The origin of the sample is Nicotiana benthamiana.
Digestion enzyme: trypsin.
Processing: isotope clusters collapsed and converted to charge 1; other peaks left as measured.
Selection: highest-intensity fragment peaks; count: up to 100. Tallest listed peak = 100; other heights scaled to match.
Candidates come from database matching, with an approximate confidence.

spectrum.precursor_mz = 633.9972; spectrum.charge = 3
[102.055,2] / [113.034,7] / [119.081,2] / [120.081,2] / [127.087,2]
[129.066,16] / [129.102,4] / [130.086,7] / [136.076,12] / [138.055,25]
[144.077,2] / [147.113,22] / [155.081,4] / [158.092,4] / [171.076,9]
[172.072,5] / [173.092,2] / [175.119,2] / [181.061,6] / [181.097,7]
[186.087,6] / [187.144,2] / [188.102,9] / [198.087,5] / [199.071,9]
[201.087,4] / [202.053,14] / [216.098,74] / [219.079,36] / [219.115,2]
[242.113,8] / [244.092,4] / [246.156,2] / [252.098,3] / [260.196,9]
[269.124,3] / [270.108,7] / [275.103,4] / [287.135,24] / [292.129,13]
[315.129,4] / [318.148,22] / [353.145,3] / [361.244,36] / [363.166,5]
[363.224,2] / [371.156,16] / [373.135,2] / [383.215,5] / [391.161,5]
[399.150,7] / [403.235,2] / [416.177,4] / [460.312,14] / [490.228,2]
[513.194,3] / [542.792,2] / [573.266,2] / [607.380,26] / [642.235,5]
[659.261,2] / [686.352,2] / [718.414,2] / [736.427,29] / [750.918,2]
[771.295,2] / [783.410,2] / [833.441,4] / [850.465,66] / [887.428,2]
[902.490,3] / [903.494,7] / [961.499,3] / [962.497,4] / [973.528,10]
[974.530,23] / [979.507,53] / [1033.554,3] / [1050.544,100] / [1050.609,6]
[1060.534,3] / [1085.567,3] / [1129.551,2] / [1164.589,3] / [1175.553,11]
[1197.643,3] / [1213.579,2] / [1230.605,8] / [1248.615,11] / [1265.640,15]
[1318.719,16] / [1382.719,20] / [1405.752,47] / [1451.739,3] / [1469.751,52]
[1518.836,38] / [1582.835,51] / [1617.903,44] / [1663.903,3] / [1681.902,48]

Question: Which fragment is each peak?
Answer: 175.119 y1+ +R | 363.224 y6++ | 1050.609 y9+ +PVE | 1197.643 y10+ +M[Oxidation] | 1382.719 y12+ +GQ | 1469.751 y13+ +S | 1582.835 y14+ +L | 1681.902 y15+ +V | 219.079 b2+ +AM[Oxidation] | 318.148 b3+ +V | 158.092 y1-NH3+ | 1318.719 y12-CH4SO+ | 1405.752 y13-CH4SO+ | 1451.739 y13-H2O+ | 1518.836 y14-CH4SO+ | 783.410 y14-NH3++ | 1617.903 y15-CH4SO+ | 1663.903 y15-H2O+ | 155.081 b2-CH4SO+ | 102.055 imm. E

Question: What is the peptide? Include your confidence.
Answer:
1. AM[Oxidation]VLSGQM[Oxidation]PVESLPRPR, almost certain, 99%

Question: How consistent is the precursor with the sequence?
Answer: The theoretical value, m/z 633.9975, yields a relative error of -0.5 ppm.